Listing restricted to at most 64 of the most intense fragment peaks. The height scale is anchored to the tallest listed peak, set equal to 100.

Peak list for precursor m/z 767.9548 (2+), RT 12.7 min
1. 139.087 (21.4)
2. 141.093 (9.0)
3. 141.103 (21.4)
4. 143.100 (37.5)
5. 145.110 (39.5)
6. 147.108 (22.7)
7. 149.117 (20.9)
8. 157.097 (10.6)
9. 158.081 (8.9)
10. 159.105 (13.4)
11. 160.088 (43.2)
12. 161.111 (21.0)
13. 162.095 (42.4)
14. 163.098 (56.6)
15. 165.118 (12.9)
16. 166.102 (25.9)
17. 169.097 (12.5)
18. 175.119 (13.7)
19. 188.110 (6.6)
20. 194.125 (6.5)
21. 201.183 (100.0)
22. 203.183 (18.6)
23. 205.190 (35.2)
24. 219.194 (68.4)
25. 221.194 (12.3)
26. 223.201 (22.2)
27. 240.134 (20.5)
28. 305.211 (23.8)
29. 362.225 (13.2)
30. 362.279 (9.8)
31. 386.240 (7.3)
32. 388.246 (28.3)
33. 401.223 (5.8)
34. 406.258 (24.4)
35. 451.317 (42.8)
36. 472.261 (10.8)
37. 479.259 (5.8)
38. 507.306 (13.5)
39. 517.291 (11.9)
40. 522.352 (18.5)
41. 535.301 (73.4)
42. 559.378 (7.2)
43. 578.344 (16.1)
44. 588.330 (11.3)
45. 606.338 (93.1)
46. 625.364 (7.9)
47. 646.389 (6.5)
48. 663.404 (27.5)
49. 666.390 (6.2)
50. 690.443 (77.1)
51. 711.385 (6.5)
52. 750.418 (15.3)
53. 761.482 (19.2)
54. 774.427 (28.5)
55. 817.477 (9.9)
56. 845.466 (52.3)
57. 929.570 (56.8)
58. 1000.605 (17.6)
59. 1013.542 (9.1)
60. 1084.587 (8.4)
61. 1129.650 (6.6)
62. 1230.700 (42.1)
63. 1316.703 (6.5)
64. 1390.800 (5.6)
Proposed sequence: [iTRAQ8plex]-TEAPAAPAAK[iTRAQ8plex], probability 99%
Elemental formula: C54[13C]14H115N17[15N]2O20; Monoisotopic mass: 1533.8976 Da; Precursor error: -1.7 ppm; Bonds covered: 7 of 9; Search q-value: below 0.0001; From protein: Brain abundant membrane attached signal protein 1 (A0A3Q1H150); Residues: 144-153; Residues the ladder does not order: P4-A5, P7-A8
Peak annotations:
240.134 internal APA
305.211 tag ion
406.258 b1
451.317 y1
479.259 internal PAAPAA
507.306 a2
517.291 b2-H2O
522.352 y2
535.301 b2
578.344 a3
588.330 b3-H2O
606.338 b3
690.443 y4
761.482 y5
774.427 b5
845.466 b6
929.570 y7
1000.605 y8
1084.587 b9
1129.650 y9

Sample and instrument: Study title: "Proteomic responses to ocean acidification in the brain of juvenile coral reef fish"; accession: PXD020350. In terms of species, the sample is from Acanthochromis polyacanthus. Proteolytic enzyme: trypsin. Data were collected on Q Exactive HF.